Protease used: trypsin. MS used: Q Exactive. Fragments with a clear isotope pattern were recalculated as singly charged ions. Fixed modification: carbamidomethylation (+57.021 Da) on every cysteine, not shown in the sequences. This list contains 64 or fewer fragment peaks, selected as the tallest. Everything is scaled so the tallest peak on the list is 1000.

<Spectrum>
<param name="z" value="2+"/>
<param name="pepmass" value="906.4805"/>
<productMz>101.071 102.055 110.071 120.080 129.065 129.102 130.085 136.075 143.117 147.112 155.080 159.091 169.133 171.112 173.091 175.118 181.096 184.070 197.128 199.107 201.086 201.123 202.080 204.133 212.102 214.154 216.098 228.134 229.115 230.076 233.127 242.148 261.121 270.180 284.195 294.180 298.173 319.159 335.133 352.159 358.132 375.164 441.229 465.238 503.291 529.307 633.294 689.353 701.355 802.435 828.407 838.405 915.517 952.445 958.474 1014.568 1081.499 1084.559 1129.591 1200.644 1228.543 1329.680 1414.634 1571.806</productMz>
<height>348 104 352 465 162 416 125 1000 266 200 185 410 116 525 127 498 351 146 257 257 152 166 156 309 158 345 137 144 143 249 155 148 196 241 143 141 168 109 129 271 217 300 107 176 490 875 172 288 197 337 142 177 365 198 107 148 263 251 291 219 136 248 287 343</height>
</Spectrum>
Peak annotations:
  175.118 y1 +R
  503.291 y5
  689.353 y7 +AD
  802.435 y8 +L
  915.517 y9 +I
  1200.644 y12 +ADV
  1329.680 y13 +E
  352.159 b4-H2O
  465.238 b5-H2O
  102.055 imm. E
Call: GNPTIEADVILADGTIGR, probability 0.90
Mods: none | Molecular formula: C77H130N22O28 | Calculated monoisotopic mass: 1810.9425 Da | Precursor mass error: +2.2 ppm | Observed mass: 1810.946 Da